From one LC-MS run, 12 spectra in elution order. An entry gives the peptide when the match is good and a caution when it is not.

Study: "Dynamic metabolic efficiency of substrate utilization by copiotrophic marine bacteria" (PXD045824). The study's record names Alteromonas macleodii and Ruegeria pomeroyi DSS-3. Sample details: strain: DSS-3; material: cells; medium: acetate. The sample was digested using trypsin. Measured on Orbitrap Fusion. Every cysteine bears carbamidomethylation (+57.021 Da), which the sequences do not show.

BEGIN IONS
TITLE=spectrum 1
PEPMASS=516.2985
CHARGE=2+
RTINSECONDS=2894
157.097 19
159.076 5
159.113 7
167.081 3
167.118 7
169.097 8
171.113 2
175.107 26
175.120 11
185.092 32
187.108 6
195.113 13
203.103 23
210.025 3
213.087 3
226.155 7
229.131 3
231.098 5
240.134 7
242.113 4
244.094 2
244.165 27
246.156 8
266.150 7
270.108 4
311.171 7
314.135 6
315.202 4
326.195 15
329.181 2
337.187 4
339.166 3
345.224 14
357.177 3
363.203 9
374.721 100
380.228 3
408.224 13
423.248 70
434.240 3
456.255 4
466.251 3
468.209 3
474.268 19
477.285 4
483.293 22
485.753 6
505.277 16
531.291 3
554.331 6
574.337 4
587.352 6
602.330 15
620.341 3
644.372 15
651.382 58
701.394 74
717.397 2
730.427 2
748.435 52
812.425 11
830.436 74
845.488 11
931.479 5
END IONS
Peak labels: none
Leading candidate: not identified
Observed mass: 1030.582 Da
Part of the spectrum fits: TTEGGLEVAR [z=2] - y1 175.120, b2 203.103, y2 246.156, y3 345.224, y4 474.268, y5 587.352, y6 644.372, y7 701.394, y8 830.436, y9 931.479

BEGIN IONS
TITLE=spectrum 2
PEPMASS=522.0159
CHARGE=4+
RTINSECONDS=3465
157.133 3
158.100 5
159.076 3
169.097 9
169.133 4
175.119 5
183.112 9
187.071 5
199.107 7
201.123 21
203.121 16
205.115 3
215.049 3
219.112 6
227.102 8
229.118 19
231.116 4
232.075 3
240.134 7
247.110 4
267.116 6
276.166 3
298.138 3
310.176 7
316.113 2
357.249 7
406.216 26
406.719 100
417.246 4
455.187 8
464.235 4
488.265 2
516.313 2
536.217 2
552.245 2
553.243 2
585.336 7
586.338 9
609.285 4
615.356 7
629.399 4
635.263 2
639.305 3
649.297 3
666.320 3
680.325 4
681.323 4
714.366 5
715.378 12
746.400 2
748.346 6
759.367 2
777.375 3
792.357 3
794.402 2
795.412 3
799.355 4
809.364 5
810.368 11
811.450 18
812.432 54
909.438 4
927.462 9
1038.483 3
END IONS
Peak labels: {"y1 +R": 175.119, "y2 +T": 276.166, "y5 +EYA": 639.305, "b2 +VT": 201.123, "b2-H2O": 183.112}
Leading candidate: VTQFELLREAVCEYATR
Estimated probability: 0.60
Close rivals: none in contention
Observed mass: 2084.034 Da
Apparently also in the isolation window: GEEVIVGVNK [z=2] - b2 187.071, b3 316.113, y4 417.246, y5 516.313, y6 629.399

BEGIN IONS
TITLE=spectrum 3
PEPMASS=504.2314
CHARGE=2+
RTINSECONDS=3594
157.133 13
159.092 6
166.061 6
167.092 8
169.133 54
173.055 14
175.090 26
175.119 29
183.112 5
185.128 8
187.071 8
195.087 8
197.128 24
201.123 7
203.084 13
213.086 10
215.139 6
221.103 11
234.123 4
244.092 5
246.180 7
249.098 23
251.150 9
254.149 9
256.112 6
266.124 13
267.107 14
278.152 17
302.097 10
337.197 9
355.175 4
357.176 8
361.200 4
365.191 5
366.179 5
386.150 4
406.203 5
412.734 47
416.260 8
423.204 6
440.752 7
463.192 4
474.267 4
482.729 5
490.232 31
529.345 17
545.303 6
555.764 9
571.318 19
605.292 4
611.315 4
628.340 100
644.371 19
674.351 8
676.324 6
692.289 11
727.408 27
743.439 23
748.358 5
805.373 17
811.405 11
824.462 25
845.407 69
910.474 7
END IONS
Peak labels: {"y2 +MK": 278.152, "y4 +PD": 490.232, "y6 +SD": 692.289, "y7 +L": 805.373, "b2 +AM": 203.084, "a2": 175.090}
Leading candidate: AMLSDPDMK
Estimated probability: 0.70
Close rivals: none in contention
Observed mass: 1006.448 Da
Apparently also in the isolation window: LAPVGPGIER [z=2] - y1 175.119, b2 185.128, y4 474.267, y5 571.318, y6 628.340, y7 727.408, y8 824.462

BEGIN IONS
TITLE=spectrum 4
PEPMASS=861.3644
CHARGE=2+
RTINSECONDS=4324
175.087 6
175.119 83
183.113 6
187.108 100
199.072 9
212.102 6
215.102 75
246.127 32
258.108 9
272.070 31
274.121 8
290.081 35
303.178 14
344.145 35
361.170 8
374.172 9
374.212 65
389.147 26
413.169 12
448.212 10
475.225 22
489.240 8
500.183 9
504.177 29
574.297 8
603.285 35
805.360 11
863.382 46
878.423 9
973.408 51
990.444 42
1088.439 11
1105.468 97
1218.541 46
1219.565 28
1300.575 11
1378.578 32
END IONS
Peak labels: none
Leading candidate: unidentified
Observed mass: 1720.714 Da

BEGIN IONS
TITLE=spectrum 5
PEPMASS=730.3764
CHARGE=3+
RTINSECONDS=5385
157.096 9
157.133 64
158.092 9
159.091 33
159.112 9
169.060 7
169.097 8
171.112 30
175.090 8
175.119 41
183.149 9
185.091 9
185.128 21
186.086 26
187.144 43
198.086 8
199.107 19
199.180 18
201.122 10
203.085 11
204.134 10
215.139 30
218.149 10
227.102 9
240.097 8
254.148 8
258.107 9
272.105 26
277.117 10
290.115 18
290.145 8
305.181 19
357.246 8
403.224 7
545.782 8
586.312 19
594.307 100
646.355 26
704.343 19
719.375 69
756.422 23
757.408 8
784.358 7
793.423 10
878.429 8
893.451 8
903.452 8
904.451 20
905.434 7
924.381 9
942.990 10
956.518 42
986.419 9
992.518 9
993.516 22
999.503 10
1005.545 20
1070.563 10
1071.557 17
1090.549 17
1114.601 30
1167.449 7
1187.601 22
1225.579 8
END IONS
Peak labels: none
Leading candidate: unknown
Observed mass: 2188.107 Da

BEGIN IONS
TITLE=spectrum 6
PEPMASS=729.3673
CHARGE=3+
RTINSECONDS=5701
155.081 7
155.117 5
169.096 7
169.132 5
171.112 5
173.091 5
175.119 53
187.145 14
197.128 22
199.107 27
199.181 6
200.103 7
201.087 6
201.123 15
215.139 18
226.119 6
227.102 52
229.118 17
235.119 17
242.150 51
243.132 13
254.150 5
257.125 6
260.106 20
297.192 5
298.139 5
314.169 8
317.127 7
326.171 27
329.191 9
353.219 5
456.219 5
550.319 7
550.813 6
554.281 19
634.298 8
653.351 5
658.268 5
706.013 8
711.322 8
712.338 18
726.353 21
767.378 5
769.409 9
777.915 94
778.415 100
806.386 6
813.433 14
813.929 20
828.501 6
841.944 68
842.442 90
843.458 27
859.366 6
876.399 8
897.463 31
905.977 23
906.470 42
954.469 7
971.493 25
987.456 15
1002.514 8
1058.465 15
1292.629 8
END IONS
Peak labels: none
Leading candidate: no peptide assigned
Observed mass: 2185.080 Da

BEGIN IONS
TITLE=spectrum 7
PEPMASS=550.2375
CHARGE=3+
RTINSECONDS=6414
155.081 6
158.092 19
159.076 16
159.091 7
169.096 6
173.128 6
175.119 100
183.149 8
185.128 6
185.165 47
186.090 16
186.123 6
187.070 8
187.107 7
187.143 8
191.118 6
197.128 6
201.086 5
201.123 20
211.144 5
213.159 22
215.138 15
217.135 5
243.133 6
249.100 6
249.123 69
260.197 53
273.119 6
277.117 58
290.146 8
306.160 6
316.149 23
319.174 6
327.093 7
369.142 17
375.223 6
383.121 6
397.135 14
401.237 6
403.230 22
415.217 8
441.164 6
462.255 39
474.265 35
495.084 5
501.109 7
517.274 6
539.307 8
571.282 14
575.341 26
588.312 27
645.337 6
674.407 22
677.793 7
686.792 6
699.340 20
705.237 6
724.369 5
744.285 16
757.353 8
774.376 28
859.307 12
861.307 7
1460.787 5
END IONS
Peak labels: none
Leading candidate: none found
Observed mass: 1647.691 Da

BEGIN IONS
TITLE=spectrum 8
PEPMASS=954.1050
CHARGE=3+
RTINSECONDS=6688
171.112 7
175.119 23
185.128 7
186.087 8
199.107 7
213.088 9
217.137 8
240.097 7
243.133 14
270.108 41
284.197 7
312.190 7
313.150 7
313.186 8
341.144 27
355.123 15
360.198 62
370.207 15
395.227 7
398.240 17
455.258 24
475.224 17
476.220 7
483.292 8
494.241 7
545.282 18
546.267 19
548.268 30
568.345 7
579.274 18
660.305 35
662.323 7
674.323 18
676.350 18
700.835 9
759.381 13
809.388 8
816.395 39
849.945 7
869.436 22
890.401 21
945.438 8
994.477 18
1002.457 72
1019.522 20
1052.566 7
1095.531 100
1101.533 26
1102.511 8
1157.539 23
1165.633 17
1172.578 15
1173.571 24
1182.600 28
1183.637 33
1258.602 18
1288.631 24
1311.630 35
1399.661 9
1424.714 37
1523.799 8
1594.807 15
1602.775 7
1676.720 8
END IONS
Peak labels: none
Leading candidate: no reliable match
Observed mass: 2859.293 Da
Part of the spectrum fits: LAQGLLEYETLTGEEIK [z=2] - b2 185.128, b3 313.186, b4 370.207, b5 483.292, y6 676.350, y9 1019.522, y11 1311.630, y12 1424.714

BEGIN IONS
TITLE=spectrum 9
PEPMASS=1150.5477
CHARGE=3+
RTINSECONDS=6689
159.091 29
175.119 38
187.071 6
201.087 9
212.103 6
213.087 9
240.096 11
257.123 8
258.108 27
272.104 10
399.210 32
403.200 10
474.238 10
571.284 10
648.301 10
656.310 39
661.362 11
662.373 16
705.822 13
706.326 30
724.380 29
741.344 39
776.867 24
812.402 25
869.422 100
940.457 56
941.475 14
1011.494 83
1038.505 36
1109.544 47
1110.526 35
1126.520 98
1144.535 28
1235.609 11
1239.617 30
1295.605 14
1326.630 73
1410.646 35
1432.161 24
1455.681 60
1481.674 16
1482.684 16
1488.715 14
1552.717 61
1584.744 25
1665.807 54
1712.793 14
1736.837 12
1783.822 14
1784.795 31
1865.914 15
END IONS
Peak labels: none
Leading candidate: unassigned
Observed mass: 3448.621 Da

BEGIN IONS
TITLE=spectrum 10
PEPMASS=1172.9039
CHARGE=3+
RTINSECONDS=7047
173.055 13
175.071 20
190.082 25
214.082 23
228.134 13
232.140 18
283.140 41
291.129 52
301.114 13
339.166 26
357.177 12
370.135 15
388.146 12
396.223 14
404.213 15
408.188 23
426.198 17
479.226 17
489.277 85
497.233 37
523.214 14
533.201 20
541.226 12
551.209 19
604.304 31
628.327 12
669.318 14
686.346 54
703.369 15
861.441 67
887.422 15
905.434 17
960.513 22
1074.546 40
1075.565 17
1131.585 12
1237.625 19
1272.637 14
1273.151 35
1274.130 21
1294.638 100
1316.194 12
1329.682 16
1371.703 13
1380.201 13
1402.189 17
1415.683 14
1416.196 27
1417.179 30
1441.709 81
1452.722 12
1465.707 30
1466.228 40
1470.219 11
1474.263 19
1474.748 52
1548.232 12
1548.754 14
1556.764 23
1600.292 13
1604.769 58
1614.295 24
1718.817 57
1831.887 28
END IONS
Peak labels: none
Leading candidate: unknown
Observed mass: 3515.690 Da
Part of the spectrum fits: EVQSALNYFGYNVGTVDGSLGR [z=2] - y2 232.140, b3 357.177, y5 489.277, y6 604.304, b6 628.327, y7 703.369, y9 861.441, b8 905.434, y10 960.513, y12 1237.625, y13 1294.638, y14 1441.709, y15 1604.769, y16 1718.817, y17 1831.887

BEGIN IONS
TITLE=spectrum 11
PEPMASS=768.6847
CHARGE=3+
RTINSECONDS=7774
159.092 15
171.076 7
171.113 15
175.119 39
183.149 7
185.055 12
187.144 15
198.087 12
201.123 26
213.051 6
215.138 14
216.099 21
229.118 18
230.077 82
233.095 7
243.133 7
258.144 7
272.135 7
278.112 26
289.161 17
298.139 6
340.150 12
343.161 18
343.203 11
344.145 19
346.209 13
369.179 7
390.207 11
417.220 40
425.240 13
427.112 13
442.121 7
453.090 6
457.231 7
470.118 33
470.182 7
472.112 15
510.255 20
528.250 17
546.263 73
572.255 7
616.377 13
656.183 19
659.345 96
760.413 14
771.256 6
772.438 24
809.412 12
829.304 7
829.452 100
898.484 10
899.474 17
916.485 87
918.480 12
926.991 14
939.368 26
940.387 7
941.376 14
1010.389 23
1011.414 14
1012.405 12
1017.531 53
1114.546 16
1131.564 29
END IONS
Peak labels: none
Leading candidate: no confident match
Observed mass: 2303.032 Da

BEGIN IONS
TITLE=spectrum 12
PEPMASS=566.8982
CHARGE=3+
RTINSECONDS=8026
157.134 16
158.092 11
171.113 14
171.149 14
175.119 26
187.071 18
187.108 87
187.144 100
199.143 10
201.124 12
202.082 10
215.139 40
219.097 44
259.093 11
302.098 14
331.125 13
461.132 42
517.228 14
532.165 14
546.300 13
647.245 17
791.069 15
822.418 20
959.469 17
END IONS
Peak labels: none
Leading candidate: unknown
Observed mass: 1697.673 Da